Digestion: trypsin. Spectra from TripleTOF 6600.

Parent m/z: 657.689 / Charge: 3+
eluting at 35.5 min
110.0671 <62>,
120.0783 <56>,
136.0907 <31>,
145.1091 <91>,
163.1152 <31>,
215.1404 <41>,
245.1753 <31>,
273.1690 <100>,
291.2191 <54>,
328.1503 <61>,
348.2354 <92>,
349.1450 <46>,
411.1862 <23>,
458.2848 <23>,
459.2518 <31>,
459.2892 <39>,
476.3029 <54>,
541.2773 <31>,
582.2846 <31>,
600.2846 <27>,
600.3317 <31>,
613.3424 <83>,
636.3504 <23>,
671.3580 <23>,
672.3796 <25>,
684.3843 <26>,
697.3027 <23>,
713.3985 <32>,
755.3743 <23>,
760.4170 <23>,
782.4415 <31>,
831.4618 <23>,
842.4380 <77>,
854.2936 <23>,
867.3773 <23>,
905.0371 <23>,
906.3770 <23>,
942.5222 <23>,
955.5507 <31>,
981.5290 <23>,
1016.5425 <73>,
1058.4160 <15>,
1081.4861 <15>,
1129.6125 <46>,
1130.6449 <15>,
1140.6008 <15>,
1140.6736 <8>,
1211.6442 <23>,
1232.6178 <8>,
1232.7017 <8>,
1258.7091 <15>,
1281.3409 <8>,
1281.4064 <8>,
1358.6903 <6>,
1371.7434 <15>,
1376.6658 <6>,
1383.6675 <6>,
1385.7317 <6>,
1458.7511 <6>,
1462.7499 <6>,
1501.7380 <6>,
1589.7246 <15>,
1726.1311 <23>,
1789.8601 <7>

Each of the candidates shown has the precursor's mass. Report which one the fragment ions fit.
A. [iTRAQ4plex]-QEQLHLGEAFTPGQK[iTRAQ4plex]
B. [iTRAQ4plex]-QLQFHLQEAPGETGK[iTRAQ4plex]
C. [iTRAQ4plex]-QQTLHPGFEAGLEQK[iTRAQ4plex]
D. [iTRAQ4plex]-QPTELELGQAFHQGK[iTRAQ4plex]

D, i.e. [iTRAQ4plex]-QPTELELGQAFHQGK[iTRAQ4plex]. Matched b and y ions per candidate: 3 for A, 3 for B, 2 for C and 15 for D.

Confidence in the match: confident, 99%
Assigned peaks: y1 +K[iTRAQ4plex] at 291.2191; y2 +G at 348.2354; y3 +Q at 476.3029; y4 +H at 613.3424; y5 +F at 760.4170; y6 +A at 831.4618; y8 +GQ at 1016.5425; y9 +L at 1129.6125; y11 +LE at 1371.7434; b1 +[iTRAQ4plex]-Q at 273.1690; b5 at 713.3985; b6 +E at 842.4380; b9 +LGQ at 1140.6008; b10 +A at 1211.6442; b11 +F at 1358.6903; y3-18 at 458.2848; a1 at 245.1753; PTE internal at 328.1503; imm(F) at 120.0783; tag ion at 145.1091